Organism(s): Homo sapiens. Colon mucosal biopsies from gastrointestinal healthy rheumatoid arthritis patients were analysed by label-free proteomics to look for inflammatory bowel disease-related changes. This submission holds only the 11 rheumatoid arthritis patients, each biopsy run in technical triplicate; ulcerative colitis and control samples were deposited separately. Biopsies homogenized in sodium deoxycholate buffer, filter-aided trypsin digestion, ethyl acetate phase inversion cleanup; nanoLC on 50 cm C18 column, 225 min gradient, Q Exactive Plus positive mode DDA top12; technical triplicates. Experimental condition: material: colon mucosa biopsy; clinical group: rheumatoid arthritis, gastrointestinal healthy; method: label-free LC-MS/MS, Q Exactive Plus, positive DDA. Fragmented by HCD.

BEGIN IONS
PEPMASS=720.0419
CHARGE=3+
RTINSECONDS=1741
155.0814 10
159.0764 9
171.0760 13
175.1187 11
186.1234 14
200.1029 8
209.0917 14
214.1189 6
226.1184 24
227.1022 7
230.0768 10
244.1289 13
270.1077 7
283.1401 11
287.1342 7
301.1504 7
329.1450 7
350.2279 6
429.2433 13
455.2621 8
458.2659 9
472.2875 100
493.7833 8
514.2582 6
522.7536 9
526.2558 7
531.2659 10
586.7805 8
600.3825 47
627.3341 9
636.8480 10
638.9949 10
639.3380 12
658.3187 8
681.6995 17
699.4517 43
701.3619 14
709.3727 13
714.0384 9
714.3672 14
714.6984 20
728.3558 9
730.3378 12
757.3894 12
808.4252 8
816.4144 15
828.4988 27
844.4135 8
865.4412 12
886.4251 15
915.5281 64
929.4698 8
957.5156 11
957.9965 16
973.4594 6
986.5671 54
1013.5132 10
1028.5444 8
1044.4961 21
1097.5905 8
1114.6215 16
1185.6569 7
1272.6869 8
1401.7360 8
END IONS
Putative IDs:
* DKGKDNVESAQASEVKPLRS | high
Molecular formula: C89H152N28O34
Theoretical neutral mass: 2157.1026 Da
Mass error: +0.6 ppm
Protein: Cadherin-17 (CDH17, Q12864)
Protein's organism: Homo sapiens
Residues the ladder does not order: D5-N6, P17-S20
Fragment matches:
472.29	y4
600.38	y5
699.45	y6
350.23	y6(2+)
828.50	y7
915.53	y8
458.27	y8(2+)
986.57	y9
493.78	y9(2+)
1114.62	y10
1185.66	y11
1272.69	y12
636.85	y12(2+)
1401.74	y13
701.36	y13(2+)
865.44	y16(2+)
958.00	y18(2+)
681.70	y19(3+)
244.13	b2
301.15	b3
429.24	b4
658.32	b6
757.39	b7
886.43	b8
973.46	b9
1044.50	b10
522.75	b10(2+)
586.78	b11(2+)
730.34	b14(2+)
455.26	y4-17
1097.59	y10-17
226.12	b2-18
227.10	b2-17
283.14	b3-18
526.26	b5-18
714.04	precursor-18(3+)
714.37	precursor-17(3+)
159.08	SA internal
186.12	KG internal
200.10	AQ internal
214.12	NV internal
230.08	DN internal
287.13	SAQ internal
329.15	DNV internal
714.70	precursor-17(3+) M+1